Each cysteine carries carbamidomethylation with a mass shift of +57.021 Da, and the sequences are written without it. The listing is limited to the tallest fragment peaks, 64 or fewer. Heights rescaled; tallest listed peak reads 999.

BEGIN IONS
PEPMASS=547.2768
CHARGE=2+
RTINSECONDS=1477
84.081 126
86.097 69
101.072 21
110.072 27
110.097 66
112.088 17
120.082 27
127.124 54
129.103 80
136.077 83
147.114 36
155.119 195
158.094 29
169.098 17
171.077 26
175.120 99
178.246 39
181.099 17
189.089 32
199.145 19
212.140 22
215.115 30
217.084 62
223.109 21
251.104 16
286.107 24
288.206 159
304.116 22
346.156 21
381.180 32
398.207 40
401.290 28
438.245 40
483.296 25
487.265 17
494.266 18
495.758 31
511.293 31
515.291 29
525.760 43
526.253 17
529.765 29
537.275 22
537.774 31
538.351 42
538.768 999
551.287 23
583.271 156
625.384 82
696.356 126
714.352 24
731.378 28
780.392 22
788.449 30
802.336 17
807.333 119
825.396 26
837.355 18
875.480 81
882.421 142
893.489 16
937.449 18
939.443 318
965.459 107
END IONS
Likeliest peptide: (+26.02)-KGGELGYMGR, 90%
Matched intensity: 64% | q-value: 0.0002 | Observed mass: 1092.539 Da | Order taken from the database: M8-G9
Fragment annotation:
84.081	Imm-K-17
86.097	Imm-L/I
112.088	Imm-R-17
127.124	a1
136.077	Imm-Y
155.119	b1
158.094	y1-17
175.120	y1
212.140	b2
215.115	y2-17
346.156	y3-17
381.180	b4-17
398.207	b4
483.296	a5
494.266	b5-17
511.293	b5
526.253	y4
538.768	p-17(2+)
551.287	b6-17
583.271	y5
696.356	y6
714.352	b7-17
731.378	b7
825.396	y7
882.421	y8
939.443	y9

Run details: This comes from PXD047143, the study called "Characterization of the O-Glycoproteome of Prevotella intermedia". In terms of species, the sample is from Prevotella intermedia ATCC 25611 = DSM 20706. The sample: strain: ATCC 25611. The enzyme used for digestion was trypsin. Mass spectrometer: Orbitrap Fusion Lumos.